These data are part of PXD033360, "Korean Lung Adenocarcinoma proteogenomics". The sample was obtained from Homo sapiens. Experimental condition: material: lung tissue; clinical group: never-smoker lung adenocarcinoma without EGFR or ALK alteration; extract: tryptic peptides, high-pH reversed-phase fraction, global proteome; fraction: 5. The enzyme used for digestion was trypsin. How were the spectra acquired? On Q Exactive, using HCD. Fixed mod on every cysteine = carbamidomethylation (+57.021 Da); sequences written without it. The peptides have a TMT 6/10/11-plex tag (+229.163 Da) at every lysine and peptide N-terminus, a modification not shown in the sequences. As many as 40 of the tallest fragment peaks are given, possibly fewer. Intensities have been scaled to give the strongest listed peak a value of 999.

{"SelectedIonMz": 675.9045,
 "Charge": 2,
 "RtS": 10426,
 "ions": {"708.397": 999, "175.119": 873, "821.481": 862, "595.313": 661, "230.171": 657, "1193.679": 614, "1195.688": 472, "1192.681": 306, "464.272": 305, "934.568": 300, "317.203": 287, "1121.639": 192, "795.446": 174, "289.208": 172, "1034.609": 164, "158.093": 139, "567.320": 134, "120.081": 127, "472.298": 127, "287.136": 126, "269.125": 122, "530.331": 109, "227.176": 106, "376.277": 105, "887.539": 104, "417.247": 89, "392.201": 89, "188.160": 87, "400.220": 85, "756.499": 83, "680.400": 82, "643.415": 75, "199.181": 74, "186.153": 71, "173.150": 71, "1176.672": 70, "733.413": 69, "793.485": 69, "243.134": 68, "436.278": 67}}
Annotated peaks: imm F at 120.081, y(1)-NH3+ at 158.093, y(1)+ at 175.119, internal LL-CO at 199.181, internal LL at 227.176, tag ion at 230.171, internal LE at 243.134, y(2)-NH3+ at 287.136, a(1)+ at 289.208, b(1)+ at 317.203, internal FML at 392.201, y(3)-NH3+ at 400.220, y(3)+ at 417.247, a(2)+ at 436.278, b(2)+ at 464.272, y(4)+ at 530.331, a(3)+ at 567.320, b(3)+ at 595.313, y(5)+ at 643.415, a(4)+ at 680.400, b(4)+ at 708.397, y(6)+ at 756.499, a(5)+ at 793.485, b(5)+ at 821.481, y(7)+ at 887.539, b(6)+ at 934.568, y(8)+ at 1034.609
Suggested sequence: SFMLLILER
Confidence: 0.99
Mods: only the fixed ones; Elemental formula: C60[13C]4H108N13[15N]O15S; Theoretical neutral mass: 1349.7944 Da; Matched intensity: 74%; Bond coverage: 7 of 8; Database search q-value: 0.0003; Source protein: Thyroxine-binding globulin (SERPINA7, P05543); Species: Homo sapiens; Stretches of unproven order: L7-E8